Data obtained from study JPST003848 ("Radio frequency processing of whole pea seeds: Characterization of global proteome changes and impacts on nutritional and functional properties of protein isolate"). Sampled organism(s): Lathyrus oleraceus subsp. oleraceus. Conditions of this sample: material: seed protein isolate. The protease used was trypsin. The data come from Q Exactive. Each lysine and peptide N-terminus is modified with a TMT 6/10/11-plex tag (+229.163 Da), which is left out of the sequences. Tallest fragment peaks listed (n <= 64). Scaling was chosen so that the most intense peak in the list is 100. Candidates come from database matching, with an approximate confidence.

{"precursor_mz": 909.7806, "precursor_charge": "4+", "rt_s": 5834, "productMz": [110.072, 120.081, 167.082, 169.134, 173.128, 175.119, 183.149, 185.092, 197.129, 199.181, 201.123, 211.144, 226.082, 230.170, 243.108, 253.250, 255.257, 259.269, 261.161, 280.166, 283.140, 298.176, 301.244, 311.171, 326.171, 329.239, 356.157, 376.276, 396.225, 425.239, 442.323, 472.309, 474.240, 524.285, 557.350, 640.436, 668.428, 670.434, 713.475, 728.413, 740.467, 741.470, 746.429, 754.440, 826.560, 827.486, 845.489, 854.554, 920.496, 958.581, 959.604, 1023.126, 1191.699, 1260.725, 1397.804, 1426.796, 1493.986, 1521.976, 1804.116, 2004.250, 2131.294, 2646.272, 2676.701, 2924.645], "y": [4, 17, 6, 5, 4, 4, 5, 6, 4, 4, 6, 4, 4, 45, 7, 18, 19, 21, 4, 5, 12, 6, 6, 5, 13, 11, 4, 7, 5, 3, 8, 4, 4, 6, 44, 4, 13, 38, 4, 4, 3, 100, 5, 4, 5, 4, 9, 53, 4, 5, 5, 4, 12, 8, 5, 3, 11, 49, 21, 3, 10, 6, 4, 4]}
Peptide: VLDLAIPVNKPGQLQSFLLSGTQNQPSLLS (prob. 0.90)
Mods: only the fixed ones
Error: +6.3 ppm
Explained intensity: 71%
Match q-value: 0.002
Observed mass: 3635.093 Da
Peptide ends: one end was not made by the enzyme
Interpreted peaks: 329.239 [b1], 442.323 [b2], 557.350 [b3], 670.434 [b4], 741.470 [b5], 854.554 [b6], 1521.976 [b10], 1804.116 [b13], 1023.126 [b15++], 201.123 [y2-H2O], 301.244 [a1], 713.475 [a5], 826.560 [a6], 1493.986 [a10], 167.082 [int. PS-H2O], 169.134 [int. PV-CO], 183.149 [int. IP-CO], 185.092 [int. PS], 197.129 [int. PV], 211.144 [int. IP], 243.108 [int. QN], 261.161 [int. FL], 280.166 [int. PSL-H2O], 283.140 [int. PGQ], 298.176 [int. PSL], 311.171 [int. PVN], 396.225 [int. PGQL], 472.309 [int. NK], 524.285 [int. PGQLQ], 668.428 [int. PVNK], 120.081 [immonium F], 230.170 [whole tag]